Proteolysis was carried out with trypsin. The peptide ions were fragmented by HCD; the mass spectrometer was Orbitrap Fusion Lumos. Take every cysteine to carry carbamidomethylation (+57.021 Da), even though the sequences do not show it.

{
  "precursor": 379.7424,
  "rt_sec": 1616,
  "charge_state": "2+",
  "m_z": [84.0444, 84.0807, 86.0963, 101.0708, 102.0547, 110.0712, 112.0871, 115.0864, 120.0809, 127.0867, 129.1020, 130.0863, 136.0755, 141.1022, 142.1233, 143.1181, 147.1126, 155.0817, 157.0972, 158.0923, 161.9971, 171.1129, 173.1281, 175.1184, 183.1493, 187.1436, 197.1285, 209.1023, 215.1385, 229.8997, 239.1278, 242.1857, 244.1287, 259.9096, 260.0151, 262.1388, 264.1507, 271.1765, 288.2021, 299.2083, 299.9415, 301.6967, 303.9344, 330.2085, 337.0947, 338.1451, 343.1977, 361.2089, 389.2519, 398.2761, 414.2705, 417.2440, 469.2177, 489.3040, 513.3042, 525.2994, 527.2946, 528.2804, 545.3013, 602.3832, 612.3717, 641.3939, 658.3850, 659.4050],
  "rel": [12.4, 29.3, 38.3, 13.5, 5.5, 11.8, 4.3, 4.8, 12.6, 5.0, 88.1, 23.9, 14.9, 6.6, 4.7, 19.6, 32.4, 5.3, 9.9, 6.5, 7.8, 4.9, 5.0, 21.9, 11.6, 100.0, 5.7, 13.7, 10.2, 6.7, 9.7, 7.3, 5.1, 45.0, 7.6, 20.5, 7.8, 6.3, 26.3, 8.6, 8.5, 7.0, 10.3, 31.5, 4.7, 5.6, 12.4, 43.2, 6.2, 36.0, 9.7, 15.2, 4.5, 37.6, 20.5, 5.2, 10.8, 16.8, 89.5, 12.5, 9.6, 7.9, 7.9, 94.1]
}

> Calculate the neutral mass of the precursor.
The calculation (m/z − 1.00728) × 2 returns 757.470 Da.

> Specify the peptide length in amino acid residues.
A total of 7 residues.

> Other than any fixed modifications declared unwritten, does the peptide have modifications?
No reportable modification.

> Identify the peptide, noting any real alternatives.
1) VGIKVDK 0.99

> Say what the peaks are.
y1 +K = 147.1126, y2 +D = 262.1388, y3 +V = 361.2089, y4 +K = 489.3040, y5 +I = 602.3832, y5 2+ = 301.6967, y6 +G = 659.4050, y6 2+ = 330.2085, b2 +VG = 157.0972, b4 +IK = 398.2761, b6 +VD = 612.3717, y1-NH3 = 130.0863, y2-H2O = 244.1287, y3-H2O = 343.1977, y6-H2O = 641.3939, a2 = 129.1020, a3 = 242.1857, internal GI-CO = 143.1181, internal GI = 171.1129, internal GIK = 299.2083, immonium K-NH3 = 84.0807, immonium L/I = 86.0963

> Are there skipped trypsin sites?
The sequence shows 1: after K4.

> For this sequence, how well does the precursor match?
The error is +0.6 ppm, given a calculated m/z of 379.7422.

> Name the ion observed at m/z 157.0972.
Assignment for m/z 157.0972: b2, i.e. the first 2 residues (VG), charge 1+.

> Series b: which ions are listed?
b2, b4 and b6.